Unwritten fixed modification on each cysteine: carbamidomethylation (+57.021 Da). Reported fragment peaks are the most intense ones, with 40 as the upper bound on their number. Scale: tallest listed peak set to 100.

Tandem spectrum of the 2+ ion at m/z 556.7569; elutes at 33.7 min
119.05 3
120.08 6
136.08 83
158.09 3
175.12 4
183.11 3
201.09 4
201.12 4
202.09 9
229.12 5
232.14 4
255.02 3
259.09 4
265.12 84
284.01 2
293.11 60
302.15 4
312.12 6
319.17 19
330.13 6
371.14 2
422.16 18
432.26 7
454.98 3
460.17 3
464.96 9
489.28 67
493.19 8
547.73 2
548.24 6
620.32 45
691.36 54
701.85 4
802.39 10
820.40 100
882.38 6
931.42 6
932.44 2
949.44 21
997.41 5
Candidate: YEEAMGLSGR (99%)
Modified residues: none
Elemental formula: C46H73N13O17S
Error: +2.2 ppm
Intensity explained: 90%
Precursor neutral mass: 1111.499 Da
Residues whose order the peaks leave open: none
Ions assigned: 136.08 is immonium Y, 158.09 is y1-NH3, 175.12 is y1, 183.11 is int(LS-H2O), 201.09 is int(EA), 201.12 is int(LS), 232.14 is y2, 259.09 is int(EE), 265.12 is a2, 293.11 is b2, 302.15 is y3-NH3, 312.12 is int(EEA-H2O), 319.17 is y3, 330.13 is int(EEA), 422.16 is b3, 432.26 is y4, 489.28 is y5, 493.19 is b4, 620.32 is y6, 691.36 is y7, 802.39 is y8-H2O, 820.40 is y8, 931.42 is y9-H2O, 949.44 is y9

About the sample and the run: The biological material was derived from Homo sapiens. Fragmentation was carried out by HCD.